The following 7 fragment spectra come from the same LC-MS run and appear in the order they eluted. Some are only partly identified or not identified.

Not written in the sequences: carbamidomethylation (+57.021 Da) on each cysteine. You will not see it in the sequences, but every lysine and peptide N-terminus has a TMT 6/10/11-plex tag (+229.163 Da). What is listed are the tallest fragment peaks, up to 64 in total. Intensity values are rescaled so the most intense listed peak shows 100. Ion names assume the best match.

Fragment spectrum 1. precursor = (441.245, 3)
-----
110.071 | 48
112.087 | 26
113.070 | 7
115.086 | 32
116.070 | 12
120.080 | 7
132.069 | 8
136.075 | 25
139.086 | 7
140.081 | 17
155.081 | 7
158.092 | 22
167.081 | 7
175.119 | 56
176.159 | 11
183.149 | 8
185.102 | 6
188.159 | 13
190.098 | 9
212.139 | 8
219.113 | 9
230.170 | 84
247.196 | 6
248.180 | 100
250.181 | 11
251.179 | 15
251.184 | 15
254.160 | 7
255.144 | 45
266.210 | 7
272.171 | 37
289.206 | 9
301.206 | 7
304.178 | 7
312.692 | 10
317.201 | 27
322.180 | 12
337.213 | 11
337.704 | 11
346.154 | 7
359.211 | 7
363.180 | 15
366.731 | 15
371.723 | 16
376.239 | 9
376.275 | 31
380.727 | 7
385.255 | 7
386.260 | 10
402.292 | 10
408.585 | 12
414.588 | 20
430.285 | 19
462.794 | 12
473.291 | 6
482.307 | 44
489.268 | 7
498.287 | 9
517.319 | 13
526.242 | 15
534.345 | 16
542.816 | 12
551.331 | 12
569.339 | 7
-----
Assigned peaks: imm. R-NH3 112.087; y1-NH3 158.092; y1 175.119; tag ion 230.170; y2-H2O 254.160; y2-NH3 255.144; y2 272.171; a1 289.206; b1 317.201; b4(2+) 337.213; b5-H3PO4(2+) 371.723; y3 385.255; a2 402.292; p-H3PO4(3+) 408.585; b2 430.285; y4 482.307; b3 517.319; y5-H3PO4 551.331
Peptide candidates: {"SLSRS(ph)PLPR": "98%"}
Explained intensity: 41%
Protein: Isoform 3 of Cyclin-dependent kinase 12 (CDK12, Q9NYV4-3)
Protein's organism: Homo sapiens
Measured neutral mass: 1320.713 Da

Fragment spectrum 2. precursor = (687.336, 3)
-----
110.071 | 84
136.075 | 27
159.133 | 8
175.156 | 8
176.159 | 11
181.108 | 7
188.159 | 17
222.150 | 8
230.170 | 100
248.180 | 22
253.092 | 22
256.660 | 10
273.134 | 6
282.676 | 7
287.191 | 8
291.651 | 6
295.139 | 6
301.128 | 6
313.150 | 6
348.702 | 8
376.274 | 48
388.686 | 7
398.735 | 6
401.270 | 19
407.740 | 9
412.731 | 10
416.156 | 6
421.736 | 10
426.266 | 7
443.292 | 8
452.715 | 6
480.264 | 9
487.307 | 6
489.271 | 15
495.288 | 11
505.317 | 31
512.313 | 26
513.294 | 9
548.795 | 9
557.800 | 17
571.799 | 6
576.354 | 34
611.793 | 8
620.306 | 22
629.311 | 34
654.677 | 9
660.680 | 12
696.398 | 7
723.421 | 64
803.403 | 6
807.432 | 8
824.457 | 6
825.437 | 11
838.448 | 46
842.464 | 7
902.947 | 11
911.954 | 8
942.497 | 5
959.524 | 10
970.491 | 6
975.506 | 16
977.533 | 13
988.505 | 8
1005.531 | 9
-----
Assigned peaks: imm. H 110.071; imm. Y 136.075; b2(2+) 222.150; tag ion 230.170; int HD 253.092; b3-H3PO4(2+) 256.660; int YH-CO 273.134; b1 287.191; int PSQ-H2O 295.139; int YH 301.128; int PSQ 313.150; b5-H3PO4(2+) 348.702; y1 376.274; b5-H2O(2+) 388.686; b6-H3PO4(2+) 412.731; int YHD 416.156; b2-NH3 426.266; b2 443.292; b6-H2O(2+) 452.715; y2-H2O 487.307; y2 505.317; b3-H3PO4 512.313; y3 576.354; b9-H3PO4(2+) 620.306; p-H3PO4(3+) 654.677; b5-H3PO4 696.398; y4 723.421; b6-H3PO4 824.457; y5 838.448; y6 975.506
Peptide candidates: {"GRS(ph)PSQYHDFAEK": "90%", "GRSPS(ph)QYHDFAEK": "10%"}
Same sequence; the site is what is uncertain.
Explained intensity: 64%
Protein: Transcription factor 20 (TCF20, Q9UGU0)
Protein's organism: Homo sapiens
Measured neutral mass: 2058.986 Da

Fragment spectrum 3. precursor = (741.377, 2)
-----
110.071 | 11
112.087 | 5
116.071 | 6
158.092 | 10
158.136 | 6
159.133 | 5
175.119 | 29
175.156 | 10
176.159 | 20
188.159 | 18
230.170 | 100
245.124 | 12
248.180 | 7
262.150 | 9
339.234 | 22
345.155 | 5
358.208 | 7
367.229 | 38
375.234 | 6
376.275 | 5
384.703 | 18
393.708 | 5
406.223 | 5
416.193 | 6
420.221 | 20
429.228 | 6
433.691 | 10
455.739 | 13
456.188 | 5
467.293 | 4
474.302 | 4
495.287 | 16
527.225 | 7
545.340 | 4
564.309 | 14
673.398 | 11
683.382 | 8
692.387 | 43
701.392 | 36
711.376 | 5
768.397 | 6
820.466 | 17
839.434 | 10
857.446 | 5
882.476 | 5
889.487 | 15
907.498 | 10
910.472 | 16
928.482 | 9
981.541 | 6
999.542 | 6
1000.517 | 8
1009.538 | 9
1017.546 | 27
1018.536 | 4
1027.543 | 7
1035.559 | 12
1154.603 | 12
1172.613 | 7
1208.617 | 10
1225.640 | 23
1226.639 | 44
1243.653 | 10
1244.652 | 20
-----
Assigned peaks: imm. H 110.071; imm. R-NH3 112.087; y1-NH3 158.092; y1 175.119; tag ion 230.170; y2-NH3 245.124; y2 262.150; a1 339.234; y3-NH3 358.208; b1 367.229; y3 375.234; b5-H3PO4(2+) 384.703; b6-H3PO4(2+) 420.221; b5(2+) 433.691; b7-H3PO4(2+) 455.739; a2 467.293; y4 474.302; b2 495.287; y5 545.340; b3-H3PO4 564.309; y7 673.398; p-H3PO4(2+) 692.387; b4-H3PO4 711.376; b5-H3PO4 768.397; y8 820.466; b6-H3PO4 839.434; y9-H3PO4 889.487; b7-H3PO4 910.472; b8-H3PO4 1009.538; y10-H3PO4 1017.546
Peptide candidates: {"HQS(ph)FGAAVLSR": "99%"}
Explained intensity: 59%
Protein: Rho guanine nucleotide exchange factor 16 (ARHGEF16, Q5VV41)
Protein's organism: Homo sapiens
Measured neutral mass: 1480.739 Da

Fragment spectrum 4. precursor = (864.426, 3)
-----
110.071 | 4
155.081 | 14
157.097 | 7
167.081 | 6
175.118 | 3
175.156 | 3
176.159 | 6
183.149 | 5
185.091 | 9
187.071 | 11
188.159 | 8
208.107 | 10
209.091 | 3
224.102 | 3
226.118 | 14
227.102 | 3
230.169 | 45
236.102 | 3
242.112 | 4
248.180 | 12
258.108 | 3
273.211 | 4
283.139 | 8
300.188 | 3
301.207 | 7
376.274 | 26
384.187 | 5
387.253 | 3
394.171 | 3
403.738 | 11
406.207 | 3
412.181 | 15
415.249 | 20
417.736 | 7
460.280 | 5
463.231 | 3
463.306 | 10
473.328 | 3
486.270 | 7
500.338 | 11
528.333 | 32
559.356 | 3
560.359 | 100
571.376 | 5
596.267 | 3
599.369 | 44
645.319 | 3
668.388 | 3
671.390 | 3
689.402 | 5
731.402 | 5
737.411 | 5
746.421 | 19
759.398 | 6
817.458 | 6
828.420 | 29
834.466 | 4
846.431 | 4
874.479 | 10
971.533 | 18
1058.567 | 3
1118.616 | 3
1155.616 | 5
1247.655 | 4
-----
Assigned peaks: int PG 155.081; int PS-CO 157.097; int PS-H2O 167.081; int PS 185.091; int GE 187.071; int EP-H2O 209.091; int SPG-H2O 224.102; int PGA 226.118; int EP 227.102; tag ion 230.169; int SPG 242.112; int AGE 258.108; a1 273.211; int PGAG 283.139; b1 301.207; y1 376.274; a2 387.253; int PGAGE 412.181; b2 415.249; y2 463.306; y8(2+) 486.270; a3 500.338; b3 528.333; y3 560.359; a4 571.376; b4 599.369; y4-H2O 671.390; y4 689.402; a5 731.402; y5 746.421; b5 759.398; y6 817.458; b6-H3PO4 828.420; y7 874.479; y8 971.533; y9 1058.567; y10 1155.616
Peptide candidates: {"ANLACS(ph)PLGGGEPSPGAGEPSK": "95%"}
Explained intensity: 81%
Protein: Proline-rich protein 12 (PRR12, Q9ULL5)
Protein's organism: Homo sapiens
Measured neutral mass: 2590.256 Da

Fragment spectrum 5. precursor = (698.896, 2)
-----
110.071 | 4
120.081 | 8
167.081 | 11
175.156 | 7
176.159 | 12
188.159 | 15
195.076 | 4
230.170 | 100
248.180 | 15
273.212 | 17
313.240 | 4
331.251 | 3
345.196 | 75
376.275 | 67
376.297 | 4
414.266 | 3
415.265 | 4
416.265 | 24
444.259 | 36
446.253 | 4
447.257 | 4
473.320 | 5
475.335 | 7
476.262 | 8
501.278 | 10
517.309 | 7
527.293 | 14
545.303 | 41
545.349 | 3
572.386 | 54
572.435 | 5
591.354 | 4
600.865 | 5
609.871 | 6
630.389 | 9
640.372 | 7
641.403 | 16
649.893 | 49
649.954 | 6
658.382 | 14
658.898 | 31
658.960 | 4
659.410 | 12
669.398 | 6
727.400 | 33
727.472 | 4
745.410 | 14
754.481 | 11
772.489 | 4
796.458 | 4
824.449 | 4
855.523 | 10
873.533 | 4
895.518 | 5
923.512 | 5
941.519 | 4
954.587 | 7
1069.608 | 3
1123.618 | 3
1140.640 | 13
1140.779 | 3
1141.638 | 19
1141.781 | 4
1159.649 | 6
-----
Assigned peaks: b1 345.196; y1 376.275; a2 416.265; b2 444.259; y2 475.335; a3 517.309; b3-H2O 527.293; b3 545.303; y3 572.386; a4 630.389; b4-H2O 640.372; y4-H3PO4 641.403; p-H3PO4(2+) 649.893; b4 658.382; b5-H3PO4 727.400; y5-H3PO4 754.481; b6-H3PO4 824.449; y6-H3PO4 855.523; b7-H3PO4 923.512; y7-H3PO4 954.587
Peptide candidates: {"DVTLS(ph)PVK": "99%"}
Explained intensity: 54%
Protein: Biorientation of chromosomes in cell division protein 1-like 1 (BOD1L1, Q8NFC6)
Protein's organism: Homo sapiens
Measured neutral mass: 1395.777 Da

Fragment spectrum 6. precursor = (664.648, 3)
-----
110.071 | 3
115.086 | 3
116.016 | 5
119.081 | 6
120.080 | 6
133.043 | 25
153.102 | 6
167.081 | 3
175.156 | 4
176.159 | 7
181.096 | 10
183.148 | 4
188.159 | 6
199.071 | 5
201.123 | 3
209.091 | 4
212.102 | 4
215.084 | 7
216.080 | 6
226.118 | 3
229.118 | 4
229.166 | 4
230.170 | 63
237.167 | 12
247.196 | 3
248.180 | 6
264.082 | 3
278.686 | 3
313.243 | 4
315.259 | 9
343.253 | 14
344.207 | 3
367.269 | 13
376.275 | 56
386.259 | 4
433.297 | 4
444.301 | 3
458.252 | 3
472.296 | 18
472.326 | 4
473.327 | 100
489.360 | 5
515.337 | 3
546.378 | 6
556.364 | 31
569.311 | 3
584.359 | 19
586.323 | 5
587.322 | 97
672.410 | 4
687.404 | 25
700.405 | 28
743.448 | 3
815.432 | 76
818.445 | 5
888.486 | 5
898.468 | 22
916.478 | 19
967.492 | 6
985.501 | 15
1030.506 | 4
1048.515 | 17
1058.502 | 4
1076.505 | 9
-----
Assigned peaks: imm. C(cam) 133.043; int DL-CO 201.123; int DL 229.118; tag ion 230.170; y2(2+) 237.167; y3-H3PO4(2+) 278.686; a1 315.259; b1 343.253; y4-H3PO4(2+) 344.207; y1 376.275; a2 444.301; b2 472.296; y2 473.327; y3-H3PO4 556.364; b3-H2O 569.311; b3 587.322; a4 672.410; y4-H3PO4 687.404; b4 700.405; b5 815.432; y5-H3PO4 818.445; a6 888.486; b6-H2O 898.468; b6 916.478; a7 1048.515; b7-H2O 1058.502; b7 1076.505
Peptide candidates: {"LEDLDTCMMT(ph)PK": "99%"}
Explained intensity: 76%
Protein: F-actin-uncapping protein LRRC16A (CARMIL1, Q5VZK9)
Protein's organism: Homo sapiens
Measured neutral mass: 1990.922 Da

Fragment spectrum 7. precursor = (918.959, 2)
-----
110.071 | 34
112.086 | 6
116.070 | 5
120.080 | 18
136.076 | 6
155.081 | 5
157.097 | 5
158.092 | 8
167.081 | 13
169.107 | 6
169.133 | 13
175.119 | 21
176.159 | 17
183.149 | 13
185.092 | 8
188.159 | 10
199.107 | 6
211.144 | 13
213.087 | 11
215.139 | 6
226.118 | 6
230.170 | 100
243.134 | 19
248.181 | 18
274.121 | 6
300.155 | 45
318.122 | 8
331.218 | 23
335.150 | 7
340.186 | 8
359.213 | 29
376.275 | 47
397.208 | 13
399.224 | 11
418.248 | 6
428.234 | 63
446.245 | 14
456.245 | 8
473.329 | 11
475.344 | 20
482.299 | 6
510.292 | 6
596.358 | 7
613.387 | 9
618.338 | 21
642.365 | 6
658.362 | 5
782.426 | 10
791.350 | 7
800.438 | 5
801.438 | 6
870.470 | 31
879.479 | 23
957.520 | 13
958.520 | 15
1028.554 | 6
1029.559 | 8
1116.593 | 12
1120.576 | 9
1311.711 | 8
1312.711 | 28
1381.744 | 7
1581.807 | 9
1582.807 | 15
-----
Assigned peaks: imm. R-NH3 112.086; y1-NH3 158.092; y1 175.119; tag ion 230.170; int LEG 300.155; y2-NH3 318.122; a1 331.218; y2 335.150; int PLE 340.186; b1 359.213; int PLEG 397.208; a2 418.248; b2-H2O 428.234; b2 446.245; int PLEGL 510.292; y5 618.338; b4 642.365; b6-H3PO4 782.426; b5-H2O 791.350; b7-H3PO4 879.479; y8 957.520; y8 isotope 958.520; y9 1028.554
Peptide candidates: {"ESPVS(ph)APLEGLICR": "75%", "ES(ph)PVSAPLEGLICR": "25%"}
Same sequence; the site is what is uncertain.
Protein: Nuclear receptor corepressor 1 (NCOR1, O75376)
Protein's organism: Homo sapiens
Measured neutral mass: 1835.903 Da

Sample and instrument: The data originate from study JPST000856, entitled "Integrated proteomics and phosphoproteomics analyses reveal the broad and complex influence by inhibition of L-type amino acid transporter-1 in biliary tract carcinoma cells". This sample is of Homo sapiens origin. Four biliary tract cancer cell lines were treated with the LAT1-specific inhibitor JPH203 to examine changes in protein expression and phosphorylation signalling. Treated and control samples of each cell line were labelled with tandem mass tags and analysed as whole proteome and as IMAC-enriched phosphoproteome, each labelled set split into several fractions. Conditions of this sample: strain: KKU-213; material: biliary tract cancer cells; extract: IMAC phosphopeptide enrichment. enzyme=trypsin. The instrument used was Q Exactive.